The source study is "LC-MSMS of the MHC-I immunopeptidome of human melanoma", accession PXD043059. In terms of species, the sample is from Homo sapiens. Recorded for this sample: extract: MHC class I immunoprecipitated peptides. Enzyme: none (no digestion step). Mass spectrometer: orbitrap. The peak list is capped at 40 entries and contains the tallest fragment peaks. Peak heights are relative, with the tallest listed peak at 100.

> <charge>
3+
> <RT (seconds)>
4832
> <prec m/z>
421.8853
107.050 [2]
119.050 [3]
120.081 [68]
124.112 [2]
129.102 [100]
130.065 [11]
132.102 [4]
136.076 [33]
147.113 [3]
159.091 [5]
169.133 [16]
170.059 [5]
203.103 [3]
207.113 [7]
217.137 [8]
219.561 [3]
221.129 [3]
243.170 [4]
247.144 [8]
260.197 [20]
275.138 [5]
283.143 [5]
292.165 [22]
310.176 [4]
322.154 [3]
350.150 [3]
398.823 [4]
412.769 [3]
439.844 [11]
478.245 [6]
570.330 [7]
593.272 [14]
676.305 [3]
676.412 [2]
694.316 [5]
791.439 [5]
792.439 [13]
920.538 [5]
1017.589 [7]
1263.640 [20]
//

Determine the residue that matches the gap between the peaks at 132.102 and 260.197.
Subtraction gives 128.095, which matches the residue mass of lysine (K) (128.095).

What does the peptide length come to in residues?
The peptide has 9 residues.

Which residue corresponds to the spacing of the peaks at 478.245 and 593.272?
The difference is 115.027, which corresponds to aspartate (D), residue mass 115.027.

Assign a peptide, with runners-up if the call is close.
KYWDTFYKI (high)

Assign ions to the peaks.
y1 132.102
y2 260.197
y4 570.330
b2 292.165
b3 478.245
b4 593.272
b5 694.316
y2-17 243.170
b2-17 275.138
b5-18 676.305
p 1263.640
int(YW-28) 322.154
int(YW) 350.150
immonium F 120.081
immonium Y 136.076
immonium W 159.091

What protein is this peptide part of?
tRNA N(3)-cytidine methyltransferase METTL8, mitochondrial (METTL8, Q9H825), residues 87 to 95.

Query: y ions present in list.
y1, y2 and y4.